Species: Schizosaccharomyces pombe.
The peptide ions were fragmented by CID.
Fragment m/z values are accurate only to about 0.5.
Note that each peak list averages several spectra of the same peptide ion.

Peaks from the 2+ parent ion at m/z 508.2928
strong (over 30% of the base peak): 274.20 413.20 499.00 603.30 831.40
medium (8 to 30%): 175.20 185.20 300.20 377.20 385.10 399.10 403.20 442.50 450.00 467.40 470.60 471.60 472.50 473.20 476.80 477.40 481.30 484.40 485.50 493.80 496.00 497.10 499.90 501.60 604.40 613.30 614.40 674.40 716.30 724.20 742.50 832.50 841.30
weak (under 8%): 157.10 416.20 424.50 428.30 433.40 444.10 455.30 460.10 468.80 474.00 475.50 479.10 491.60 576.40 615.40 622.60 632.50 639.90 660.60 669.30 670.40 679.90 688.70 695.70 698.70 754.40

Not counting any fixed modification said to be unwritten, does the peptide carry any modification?
Nope.

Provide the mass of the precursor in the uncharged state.
Evaluating 2 × (m/z − 1.00728) gives 1014.571 Da.

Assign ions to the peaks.
175.20 y1; 185.20 b2; 274.20 y2; 300.20 b3; 403.20 y3; 413.20 b4; 416.20 y7^2+; 499.00 precursor-18^2+; 603.30 y5; 604.40 y5 isotope; 613.30 b6; 614.40 b6 isotope; 716.30 y6; 742.50 b7; 831.40 y7; 832.50 y7 isotope; 841.30 b8

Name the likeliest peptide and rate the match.
AIDIVTEVR
ID confidence: firm
Next best: none

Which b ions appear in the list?
b2, b3, b4, b6, b7 and b8.